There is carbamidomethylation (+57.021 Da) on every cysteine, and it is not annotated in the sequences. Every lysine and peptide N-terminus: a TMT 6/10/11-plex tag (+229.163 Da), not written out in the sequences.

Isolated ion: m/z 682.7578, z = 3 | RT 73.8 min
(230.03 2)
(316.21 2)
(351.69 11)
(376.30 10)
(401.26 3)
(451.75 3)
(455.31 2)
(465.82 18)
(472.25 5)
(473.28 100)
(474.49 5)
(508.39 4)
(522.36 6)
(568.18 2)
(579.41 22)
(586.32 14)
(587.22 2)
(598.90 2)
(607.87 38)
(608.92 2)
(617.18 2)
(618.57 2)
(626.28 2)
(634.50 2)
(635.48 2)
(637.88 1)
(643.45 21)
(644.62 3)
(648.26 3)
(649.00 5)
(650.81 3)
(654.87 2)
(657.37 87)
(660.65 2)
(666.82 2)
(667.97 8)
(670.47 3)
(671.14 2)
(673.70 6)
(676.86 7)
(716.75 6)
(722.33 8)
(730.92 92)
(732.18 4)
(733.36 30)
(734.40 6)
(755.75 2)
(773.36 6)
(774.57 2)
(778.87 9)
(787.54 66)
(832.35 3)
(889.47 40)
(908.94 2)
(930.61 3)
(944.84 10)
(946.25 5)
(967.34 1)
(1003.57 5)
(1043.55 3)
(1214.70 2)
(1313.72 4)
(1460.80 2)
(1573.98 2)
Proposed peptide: KDVEINGVFIPK
Estimated probability: 99%
Not ruled out: nothing close
Calculated mass: 2045.2493 Da
Intensity explained: 81%
Bond coverage: 10 of 11
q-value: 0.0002
Observed mass: 2045.252 Da
Matched peaks:
(230.03 2) ?
(316.21 2) ?
(351.69 11) b2²⁺
(376.30 10) y1
(401.26 3) b3²⁺
(451.75 3) ?
(455.31 2) ?
(465.82 18) b4²⁺
(472.25 5) ?
(473.28 100) y2
(474.49 5) ?
(508.39 4) ?
(522.36 6) b5²⁺
(568.18 2) ?
(579.41 22) b6²⁺
(586.32 14) y3
(587.22 2) y3 13C
(598.90 2) ?
(607.87 38) b7²⁺
(608.92 2) ?
(617.18 2) ?
(618.57 2) ?
(626.28 2) ?
(634.50 2) ?
(635.48 2) ?
(637.88 1) ?
(643.45 21) ?
(644.62 3) ?
(648.26 3) b8-H2O²⁺
(649.00 5) ?
(650.81 3) ?
(654.87 2) ?
(657.37 87) b8²⁺
(660.65 2) ?
(666.82 2) ?
(667.97 8) ?
(670.47 3) ?
(671.14 2) ?
(673.70 6) ?
(676.86 7) precursor-H2O³⁺
(716.75 6) ?
(722.33 8) ?
(730.92 92) b9²⁺ or y11²⁺
(732.18 4) ?
(733.36 30) y4
(734.40 6) y4 13C
(755.75 2) ?
(773.36 6) ?
(774.57 2) ?
(778.87 9) b10-NH3²⁺ or b10-H2O²⁺
(787.54 66) b10²⁺
(832.35 3) y5
(889.47 40) y6
(908.94 2) ?
(930.61 3) b4
(944.84 10) ?
(946.25 5) ?
(967.34 1) ?
(1003.57 5) y7
(1043.55 3) b5
(1214.70 2) b7
(1313.72 4) b8
(1460.80 2) b9
(1573.98 2) b10

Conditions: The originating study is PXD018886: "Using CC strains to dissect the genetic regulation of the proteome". Sample from Mus musculus. Digest: trypsin. Instrument used: Orbitrap Fusion Lumos. Fragmentation used: CID. Fragment masses are of low resolution, good to about 0.5 m/z.